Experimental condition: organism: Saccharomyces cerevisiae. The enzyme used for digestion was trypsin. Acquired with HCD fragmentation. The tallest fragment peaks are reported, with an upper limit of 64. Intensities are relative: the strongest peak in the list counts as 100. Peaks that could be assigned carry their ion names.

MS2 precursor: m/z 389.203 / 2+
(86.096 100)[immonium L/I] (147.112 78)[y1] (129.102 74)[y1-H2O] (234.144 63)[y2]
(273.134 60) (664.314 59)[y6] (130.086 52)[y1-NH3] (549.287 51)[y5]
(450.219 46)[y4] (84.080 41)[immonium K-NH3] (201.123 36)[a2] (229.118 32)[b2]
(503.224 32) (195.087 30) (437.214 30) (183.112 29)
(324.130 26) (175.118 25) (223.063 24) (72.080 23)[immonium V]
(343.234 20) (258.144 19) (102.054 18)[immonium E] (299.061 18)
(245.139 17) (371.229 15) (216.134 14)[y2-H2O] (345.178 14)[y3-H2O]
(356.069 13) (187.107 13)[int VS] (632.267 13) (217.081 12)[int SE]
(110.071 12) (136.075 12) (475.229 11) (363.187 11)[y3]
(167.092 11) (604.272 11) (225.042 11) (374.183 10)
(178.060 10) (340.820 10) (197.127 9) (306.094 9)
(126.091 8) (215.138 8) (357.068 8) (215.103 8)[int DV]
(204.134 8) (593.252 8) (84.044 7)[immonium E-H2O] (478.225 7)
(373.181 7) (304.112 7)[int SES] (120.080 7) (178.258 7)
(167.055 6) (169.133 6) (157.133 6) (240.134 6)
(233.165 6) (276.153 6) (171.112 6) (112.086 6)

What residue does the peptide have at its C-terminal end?
Residue: lysine (K).

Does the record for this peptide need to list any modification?
Negative.

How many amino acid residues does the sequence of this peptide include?
Residues: 7.

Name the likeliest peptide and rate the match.
LDVSESK
Probability: 99%

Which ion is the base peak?
The ion immonium L/I accounts for m/z 86.096: the immonium ion of leucine or isoleucine.